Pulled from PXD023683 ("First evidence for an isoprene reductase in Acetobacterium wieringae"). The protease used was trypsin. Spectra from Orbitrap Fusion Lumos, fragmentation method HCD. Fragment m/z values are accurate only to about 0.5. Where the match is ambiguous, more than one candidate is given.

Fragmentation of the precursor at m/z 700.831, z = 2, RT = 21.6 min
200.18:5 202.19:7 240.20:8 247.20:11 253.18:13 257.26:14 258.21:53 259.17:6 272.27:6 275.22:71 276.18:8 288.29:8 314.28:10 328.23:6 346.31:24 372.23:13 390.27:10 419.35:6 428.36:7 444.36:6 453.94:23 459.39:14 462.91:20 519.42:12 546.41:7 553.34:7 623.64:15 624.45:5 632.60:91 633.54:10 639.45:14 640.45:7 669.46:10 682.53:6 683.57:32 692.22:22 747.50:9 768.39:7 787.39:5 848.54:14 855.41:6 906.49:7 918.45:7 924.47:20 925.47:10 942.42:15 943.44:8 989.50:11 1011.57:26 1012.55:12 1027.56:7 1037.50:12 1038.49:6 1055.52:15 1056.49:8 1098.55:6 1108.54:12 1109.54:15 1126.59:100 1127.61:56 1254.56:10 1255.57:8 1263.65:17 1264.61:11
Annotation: y3 (346.31), y4 (459.39), y5 (546.41), y7 (747.50), y8 (848.54), y9 (1011.57), y10 (1126.59), y11 (1263.65), y11 2+ (632.60), b3 (390.27), b4 (553.34), b6 (768.39), b7 (855.41), b7 2+ (428.36), b8 (942.42), b9 (1055.52), b11 (1254.56), y2-NH3 (258.21), y3-H2O (328.23), b3-H2O (372.23), b8-H2O (924.47), b9-H2O (1037.50), a2 (247.20), a9 (1027.56), a10 (1098.55), y2-H2O or b2-H2O (257.26), y2 or b2 (275.22), b10-H2O or y10-H2O (1108.54), b10-NH3 or y10-NH3 (1109.54), parent-H2O 2+ (692.22), b8-H2O 13C (925.47), b8 13C (943.44), y9 13C (1012.55), b9 13C (1056.49), y10 13C (1127.61), b11 13C (1255.57), y11 13C (1264.61)
ID: HHDYTNSSLAQK [0.99]
Chemical formula: C59H89N19O21
Share of listed intensity explained: 73%
Cleavages seen: 10 of 11
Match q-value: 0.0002
Order taken from the database: A10-Q11